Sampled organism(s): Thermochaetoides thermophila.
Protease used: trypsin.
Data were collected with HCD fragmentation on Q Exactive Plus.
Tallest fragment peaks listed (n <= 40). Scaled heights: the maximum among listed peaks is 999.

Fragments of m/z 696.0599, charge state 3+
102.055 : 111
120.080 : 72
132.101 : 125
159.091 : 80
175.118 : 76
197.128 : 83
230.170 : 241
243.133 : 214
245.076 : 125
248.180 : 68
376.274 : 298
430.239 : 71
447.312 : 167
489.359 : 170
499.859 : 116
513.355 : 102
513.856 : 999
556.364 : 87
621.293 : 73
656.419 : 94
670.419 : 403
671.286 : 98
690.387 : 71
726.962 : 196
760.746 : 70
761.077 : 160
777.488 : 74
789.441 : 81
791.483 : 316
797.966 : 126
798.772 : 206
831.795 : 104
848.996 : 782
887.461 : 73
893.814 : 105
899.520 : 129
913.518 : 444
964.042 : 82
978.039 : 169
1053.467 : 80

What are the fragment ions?
- y1 +L, 132.101
- b4, 556.364
- b6^2 +LK[+229.1629], 513.856
- b9^2 +PSE, 670.419
- b10^2 +L, 726.962
- b11^2 +E, 791.483
- b12^2 +D, 848.996
- b13^2 +E, 913.518
- b14^2 +E, 978.039
- y2-H2O, 243.133
- p-NH3^3, 690.387
- internal ED, 245.076
- internal PSELED, 671.286
- imm E, 102.055
- tag ion, 230.170

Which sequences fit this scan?
[+229.1629]-VGGLLK[+229.1629]PSELEDEEL [0.99]

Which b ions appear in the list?
b4, b6, b9, b10, b11, b12, b13 and b14.